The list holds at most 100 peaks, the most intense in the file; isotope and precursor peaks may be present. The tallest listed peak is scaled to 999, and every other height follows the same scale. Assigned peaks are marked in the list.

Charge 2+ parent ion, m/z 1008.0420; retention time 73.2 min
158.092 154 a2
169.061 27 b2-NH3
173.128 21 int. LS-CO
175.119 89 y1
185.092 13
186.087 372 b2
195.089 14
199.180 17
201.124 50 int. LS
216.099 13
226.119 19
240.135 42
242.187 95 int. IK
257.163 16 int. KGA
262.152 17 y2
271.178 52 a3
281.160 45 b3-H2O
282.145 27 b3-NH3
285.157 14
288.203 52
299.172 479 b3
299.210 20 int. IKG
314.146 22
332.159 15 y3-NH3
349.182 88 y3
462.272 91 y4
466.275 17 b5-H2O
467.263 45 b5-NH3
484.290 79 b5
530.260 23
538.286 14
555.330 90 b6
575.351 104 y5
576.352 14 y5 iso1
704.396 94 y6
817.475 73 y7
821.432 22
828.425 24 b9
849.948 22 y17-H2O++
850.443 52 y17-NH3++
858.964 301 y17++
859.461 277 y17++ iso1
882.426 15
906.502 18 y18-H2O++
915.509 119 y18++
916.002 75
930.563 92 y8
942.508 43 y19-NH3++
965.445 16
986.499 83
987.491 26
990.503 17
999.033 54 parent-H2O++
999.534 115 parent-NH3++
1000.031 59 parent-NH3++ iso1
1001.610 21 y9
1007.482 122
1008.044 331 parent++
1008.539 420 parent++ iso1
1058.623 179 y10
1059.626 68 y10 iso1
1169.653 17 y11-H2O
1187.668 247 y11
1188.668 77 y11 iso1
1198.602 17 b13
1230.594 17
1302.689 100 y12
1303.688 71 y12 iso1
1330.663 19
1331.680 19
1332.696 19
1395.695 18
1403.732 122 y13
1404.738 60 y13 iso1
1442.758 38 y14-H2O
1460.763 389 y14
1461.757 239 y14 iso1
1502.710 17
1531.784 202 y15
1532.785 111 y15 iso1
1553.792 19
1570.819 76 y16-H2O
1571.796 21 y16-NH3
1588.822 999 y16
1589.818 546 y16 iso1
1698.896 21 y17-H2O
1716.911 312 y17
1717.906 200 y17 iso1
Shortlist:
  NAIKGAGTDEGALIEILSSR: very strong
PTMs: none | Formula: C85H147N25O31 | Theoretical neutral mass: 2014.0695 Da | Share of listed intensity explained: 92% | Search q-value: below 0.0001 | Source protein: Annexin (DPMN_055249, A0A9D4HQH4) | Observed mass: 2014.069 Da | Stretches of unproven order: N1-A2

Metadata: The sample material stems from Dreissena polymorpha. Digestion protease: trypsin. Mass spectrometer: Q Exactive.